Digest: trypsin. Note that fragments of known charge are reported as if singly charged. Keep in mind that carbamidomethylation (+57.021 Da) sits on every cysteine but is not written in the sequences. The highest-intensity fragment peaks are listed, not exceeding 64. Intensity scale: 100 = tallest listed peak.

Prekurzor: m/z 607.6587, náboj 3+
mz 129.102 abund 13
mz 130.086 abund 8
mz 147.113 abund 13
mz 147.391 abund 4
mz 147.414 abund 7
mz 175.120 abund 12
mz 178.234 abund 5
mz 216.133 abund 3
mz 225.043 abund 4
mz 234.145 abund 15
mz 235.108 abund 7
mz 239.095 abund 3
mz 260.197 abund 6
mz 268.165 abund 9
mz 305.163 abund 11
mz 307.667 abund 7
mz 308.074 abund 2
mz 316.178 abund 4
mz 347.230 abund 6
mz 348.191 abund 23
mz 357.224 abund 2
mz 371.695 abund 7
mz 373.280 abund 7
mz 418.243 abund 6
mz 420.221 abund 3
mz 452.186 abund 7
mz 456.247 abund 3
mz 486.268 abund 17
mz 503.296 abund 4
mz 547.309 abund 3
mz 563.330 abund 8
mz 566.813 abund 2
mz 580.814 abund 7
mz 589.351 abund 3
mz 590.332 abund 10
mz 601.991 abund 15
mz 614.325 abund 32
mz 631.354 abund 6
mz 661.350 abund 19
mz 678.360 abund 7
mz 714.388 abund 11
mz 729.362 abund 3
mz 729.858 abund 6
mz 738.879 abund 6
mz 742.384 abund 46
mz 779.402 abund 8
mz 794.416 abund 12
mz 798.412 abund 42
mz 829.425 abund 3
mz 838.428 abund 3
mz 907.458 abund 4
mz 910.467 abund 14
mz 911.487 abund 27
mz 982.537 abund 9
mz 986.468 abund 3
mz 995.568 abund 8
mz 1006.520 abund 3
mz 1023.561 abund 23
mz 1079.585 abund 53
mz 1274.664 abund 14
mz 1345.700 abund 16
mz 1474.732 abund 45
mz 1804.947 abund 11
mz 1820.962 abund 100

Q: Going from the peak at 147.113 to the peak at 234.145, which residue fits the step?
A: The separation is 87.032, consistent with serine (S) at residue mass 87.032.

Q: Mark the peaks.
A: 1820.962 (prec) | 1079.585 (y10) | 742.384 (b6) | 1474.732 (b13) | 798.412 (y7) | 614.325 (b5) | 911.487 (y8) | 1023.561 (b9) | 661.350 (y6) | 486.268 (b4) | 1345.700 (b12) | 601.991 (prec-NH3^3) | 234.145 (y2) | 910.467 (b8) | 1274.664 (b11) | 147.113 (y1) | 129.102 (y1-H2O) | 794.416 (b14^2) | 714.388 (a6) | 982.537 (y9) | 995.568 (a9) | 130.086 (y1-NH3) | 307.667 (b5^2) | 371.695 (b6^2) | 452.186 (internal-HNAE) | 580.814 (b10^2) | 347.230 (y3) | 216.133 (y2-H2O) | 456.247 (y8^2) | 420.221 (b7^2) | 729.362 (b13-NH3^2) | 829.425 (b15-NH3^2) | 1006.520 (b9-NH3) | 547.309 (y5) | 357.224 (b3)

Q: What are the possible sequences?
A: RLSEQQPALHNAELSK
Match probability: 99%
Competing matches: none close

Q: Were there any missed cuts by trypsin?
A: missed=1; after R1.

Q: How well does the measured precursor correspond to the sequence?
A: Computed m/z 607.6586, giving +0.1 ppm error.

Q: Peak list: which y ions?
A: y1, y2, y3, y5, y6, y7, y8, y9 and y10.